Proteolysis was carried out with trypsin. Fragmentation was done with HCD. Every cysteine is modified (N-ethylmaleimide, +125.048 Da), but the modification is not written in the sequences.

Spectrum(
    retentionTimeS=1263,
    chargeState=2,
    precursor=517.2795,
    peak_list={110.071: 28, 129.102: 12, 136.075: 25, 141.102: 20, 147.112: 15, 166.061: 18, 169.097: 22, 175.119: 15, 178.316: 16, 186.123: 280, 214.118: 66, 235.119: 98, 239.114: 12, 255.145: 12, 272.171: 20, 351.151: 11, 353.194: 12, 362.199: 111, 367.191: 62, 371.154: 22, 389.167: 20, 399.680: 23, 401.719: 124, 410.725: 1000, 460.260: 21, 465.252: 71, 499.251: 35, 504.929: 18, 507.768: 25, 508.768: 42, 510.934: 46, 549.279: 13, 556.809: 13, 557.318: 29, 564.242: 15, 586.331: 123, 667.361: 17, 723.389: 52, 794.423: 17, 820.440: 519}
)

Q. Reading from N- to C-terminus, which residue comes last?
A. Residue: arginine (R).

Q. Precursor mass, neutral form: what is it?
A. The expression (m/z − 1.00728) × 2 evaluates to 1032.544 Da.

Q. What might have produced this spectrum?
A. NVPHSNIPR, near certain

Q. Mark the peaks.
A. y7 2+ at 410.73; y7 at 820.44; a2 at 186.12; y7-H2O 2+ at 401.72; y5 at 586.33; y6 2+ at 362.20; internal-PH at 235.12; b2 at 214.12; y6 at 723.39; precursor-NH3 2+ at 508.77; immonium H at 110.07; y8 2+ at 460.26; y2 at 272.17; y1 at 175.12; internal-PHSNI at 549.28; y6-H2O 2+ at 353.19; y2-NH3 at 255.15

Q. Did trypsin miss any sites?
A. Count: 0.

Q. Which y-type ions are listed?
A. y1, y2, y5, y6, y7 and y8.